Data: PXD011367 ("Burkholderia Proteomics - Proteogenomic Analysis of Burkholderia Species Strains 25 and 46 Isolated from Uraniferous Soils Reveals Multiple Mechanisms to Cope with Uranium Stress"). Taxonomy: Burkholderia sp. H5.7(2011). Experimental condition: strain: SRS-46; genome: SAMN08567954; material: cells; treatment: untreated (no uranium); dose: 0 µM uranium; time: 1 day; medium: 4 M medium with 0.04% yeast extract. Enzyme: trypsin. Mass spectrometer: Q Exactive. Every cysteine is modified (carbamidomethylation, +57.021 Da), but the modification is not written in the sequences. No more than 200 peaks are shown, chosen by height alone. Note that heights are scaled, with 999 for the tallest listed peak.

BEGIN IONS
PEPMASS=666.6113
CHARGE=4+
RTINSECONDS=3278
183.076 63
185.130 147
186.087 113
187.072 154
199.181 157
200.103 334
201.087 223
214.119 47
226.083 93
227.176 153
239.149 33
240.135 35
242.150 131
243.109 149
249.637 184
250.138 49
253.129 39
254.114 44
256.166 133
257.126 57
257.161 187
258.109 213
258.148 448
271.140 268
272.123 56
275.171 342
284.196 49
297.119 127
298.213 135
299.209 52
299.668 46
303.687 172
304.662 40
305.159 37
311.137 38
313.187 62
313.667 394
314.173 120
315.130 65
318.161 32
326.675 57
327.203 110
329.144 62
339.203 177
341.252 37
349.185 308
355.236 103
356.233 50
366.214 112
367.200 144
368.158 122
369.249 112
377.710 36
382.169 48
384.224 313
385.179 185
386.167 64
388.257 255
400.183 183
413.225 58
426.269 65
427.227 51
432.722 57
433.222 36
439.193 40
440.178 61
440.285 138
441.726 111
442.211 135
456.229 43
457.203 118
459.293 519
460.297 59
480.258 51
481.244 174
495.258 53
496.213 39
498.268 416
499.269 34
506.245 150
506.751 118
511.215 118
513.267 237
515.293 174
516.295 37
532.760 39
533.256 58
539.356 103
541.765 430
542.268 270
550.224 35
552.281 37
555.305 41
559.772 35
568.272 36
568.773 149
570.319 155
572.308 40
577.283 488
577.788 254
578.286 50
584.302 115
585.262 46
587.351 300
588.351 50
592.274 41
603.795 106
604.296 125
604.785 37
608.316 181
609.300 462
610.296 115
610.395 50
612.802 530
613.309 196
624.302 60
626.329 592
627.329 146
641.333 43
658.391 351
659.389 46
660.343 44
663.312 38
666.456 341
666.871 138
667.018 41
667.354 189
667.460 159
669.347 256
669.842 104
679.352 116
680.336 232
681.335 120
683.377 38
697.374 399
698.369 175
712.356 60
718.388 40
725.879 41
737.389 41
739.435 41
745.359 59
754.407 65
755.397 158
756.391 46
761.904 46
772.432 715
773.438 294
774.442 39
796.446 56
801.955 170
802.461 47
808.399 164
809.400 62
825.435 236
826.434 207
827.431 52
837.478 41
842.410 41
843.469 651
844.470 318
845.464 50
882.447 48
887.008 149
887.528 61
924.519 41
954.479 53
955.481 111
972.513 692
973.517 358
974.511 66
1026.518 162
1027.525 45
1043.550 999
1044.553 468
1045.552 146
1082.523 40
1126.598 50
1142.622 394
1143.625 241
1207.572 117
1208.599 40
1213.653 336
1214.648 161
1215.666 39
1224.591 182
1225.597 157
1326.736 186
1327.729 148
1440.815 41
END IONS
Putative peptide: QAAINQAQGEAAAILAVAEANAQAIQK
P(correct): 99%
Mods: none | Monoisotopic mass: 2662.4038 Da | Error: +4.6 ppm | Intensity explained: 60% | Backbone bonds with an ion: 20 of 26 | Precursor neutral mass: 2662.416 Da
Assigned peaks: 275.171 = y2 | 388.257 = y3 | 459.293 = y4 | 587.351 = y5 | 658.391 = y6 | 772.432 = y7 | 843.469 = y8 | 972.513 = y9 | 1043.550 = y10 | 1142.622 = y11 | 1213.653 = y12 | 1326.736 = y13 | 200.103 = b2 | 271.140 = b3 | 384.224 = b4 | 498.268 = b5 | 626.329 = b6 | 882.447 = b9 | 1082.523 = b11 | 1224.591 = b13 | 257.161 = y2-H2O | 258.148 = y2-NH3 | 570.319 = y5-NH3 | 755.397 = y7-NH3 | 955.481 = y9-NH3 | 1026.518 = y10-NH3 | 513.267 = y10-H2O++ | 183.076 = b2-NH3 | 253.129 = b3-H2O | 254.114 = b3-NH3 | 366.214 = b4-H2O | 367.200 = b4-NH3 | 480.258 = b5-H2O | 481.244 = b5-NH3 | 608.316 = b6-H2O | 609.300 = b6-NH3 | 679.352 = b7-H2O | 680.336 = b7-NH3 | 808.399 = b8-NH3 | 1207.572 = b13-NH3 | 185.130 = int. AI | 186.087 = int. QG | 187.072 = int. GE | 199.181 = int. IL-CO | 201.087 = int. EA | 214.119 = int. AAA | 227.176 = int. IL | 242.150 = int. IQ | 243.109 = int. NQ | 256.166 = int. AAI | 257.126 = int. AQG | 258.109 = int. GEA | 272.123 = int. EAA | 284.196 = int. LAV | 297.119 = int. QGE-H2O | 298.213 = int. AIL | 313.187 = int. QAI | 315.130 = int. QGE | 327.203 = int. AAAI | 329.144 = int. GEAA | 355.236 = int. LAVA | 369.249 = int. AAIL | 386.167 = int. AQGE | 427.227 = int. AINQ | 460.297 = y4 iso1 | 499.269 = b5 iso1 | 588.351 = y5 iso1 | 627.329 = b6 iso1 | 659.389 = y6 iso1 | 681.335 = b7-NH3 iso1 | 773.438 = y7 iso1 | 774.442 = y7 iso2 | 809.400 = b8-NH3 iso1 | 844.470 = y8 iso1 | 973.517 = y9 iso1 | 974.511 = y9 iso2 | 1027.525 = y10-NH3 iso1 | 1044.553 = y10 iso1 | 1045.552 = y10 iso2 | 1143.625 = y11 iso1 | 1214.648 = y12 iso1 | 1225.597 = b13 iso1 | 1327.729 = y13 iso1